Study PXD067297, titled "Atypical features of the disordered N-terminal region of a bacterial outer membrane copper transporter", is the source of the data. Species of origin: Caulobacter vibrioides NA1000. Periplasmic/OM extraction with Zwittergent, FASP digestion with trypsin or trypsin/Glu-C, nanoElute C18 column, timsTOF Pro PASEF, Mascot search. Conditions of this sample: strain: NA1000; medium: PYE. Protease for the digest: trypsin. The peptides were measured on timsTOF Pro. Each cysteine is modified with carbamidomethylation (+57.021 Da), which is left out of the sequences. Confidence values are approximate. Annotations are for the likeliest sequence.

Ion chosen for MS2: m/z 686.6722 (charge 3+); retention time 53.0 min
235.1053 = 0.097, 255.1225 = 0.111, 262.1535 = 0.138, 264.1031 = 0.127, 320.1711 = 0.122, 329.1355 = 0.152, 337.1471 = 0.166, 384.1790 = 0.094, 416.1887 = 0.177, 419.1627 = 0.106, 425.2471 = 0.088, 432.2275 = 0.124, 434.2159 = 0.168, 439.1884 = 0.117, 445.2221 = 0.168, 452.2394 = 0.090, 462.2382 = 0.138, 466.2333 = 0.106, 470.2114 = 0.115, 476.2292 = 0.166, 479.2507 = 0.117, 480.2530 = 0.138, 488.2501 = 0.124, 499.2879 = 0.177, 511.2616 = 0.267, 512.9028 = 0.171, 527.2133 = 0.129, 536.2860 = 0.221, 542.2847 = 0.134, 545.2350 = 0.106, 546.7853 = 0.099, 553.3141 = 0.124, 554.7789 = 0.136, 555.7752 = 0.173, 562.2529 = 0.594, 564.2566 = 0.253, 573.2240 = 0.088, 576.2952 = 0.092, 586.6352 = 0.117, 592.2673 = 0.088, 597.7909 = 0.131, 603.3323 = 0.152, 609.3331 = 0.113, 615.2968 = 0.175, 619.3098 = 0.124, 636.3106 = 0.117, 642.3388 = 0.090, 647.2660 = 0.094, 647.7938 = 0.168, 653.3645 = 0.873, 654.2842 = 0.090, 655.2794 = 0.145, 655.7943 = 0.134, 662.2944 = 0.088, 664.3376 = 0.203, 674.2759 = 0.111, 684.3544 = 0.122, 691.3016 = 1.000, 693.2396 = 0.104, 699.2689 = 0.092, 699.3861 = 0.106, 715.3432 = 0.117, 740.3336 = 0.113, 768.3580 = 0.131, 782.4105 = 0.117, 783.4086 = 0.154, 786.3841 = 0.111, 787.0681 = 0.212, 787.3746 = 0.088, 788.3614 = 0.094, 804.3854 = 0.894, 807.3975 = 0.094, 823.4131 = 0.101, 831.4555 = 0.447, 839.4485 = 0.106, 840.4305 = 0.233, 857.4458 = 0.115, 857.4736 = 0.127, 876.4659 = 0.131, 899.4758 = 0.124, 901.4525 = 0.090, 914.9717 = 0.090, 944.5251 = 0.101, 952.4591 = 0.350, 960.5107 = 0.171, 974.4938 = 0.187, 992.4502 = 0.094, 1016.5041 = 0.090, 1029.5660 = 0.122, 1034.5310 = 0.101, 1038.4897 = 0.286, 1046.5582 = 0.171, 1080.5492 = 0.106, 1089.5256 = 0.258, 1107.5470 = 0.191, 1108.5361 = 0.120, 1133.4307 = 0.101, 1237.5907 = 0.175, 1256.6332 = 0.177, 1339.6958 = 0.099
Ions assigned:
262.1535: y2
337.1471: y6-H2O++
416.1887: y4-NH3
476.2292: y8++
480.2530: b5-NH3
536.2860: b6-H2O
545.2350: y5-NH3
562.2529: y5
592.2673: y10-H2O++
653.3645: b7
674.2759: y6-NH3
691.3016: y6
782.4105: b8-H2O
783.4086: b8-NH3
786.3841: y7-H2O
804.3854: y7
839.4485: b9-H2O
840.4305: b9-NH3
857.4458: b9
1038.4897: y9
1089.5256: b11-H2O
1107.5470: b11
1237.5907: b12-NH3
Peptide call: TPNALGVFGYSFLEENGSR, fairly confident, 90%
Calculated mass: 2056.9854 Da
Bond coverage: 8 of 18
Protein match: Phosphate-binding protein (CCNA_01583, A0A0H3C9T4)
Organism: Caulobacter vibrioides
Precursor neutral mass: 2056.995 Da
Order not fixed by the main ion series: T1-V7, F8-G9, E15-G17, S18-R19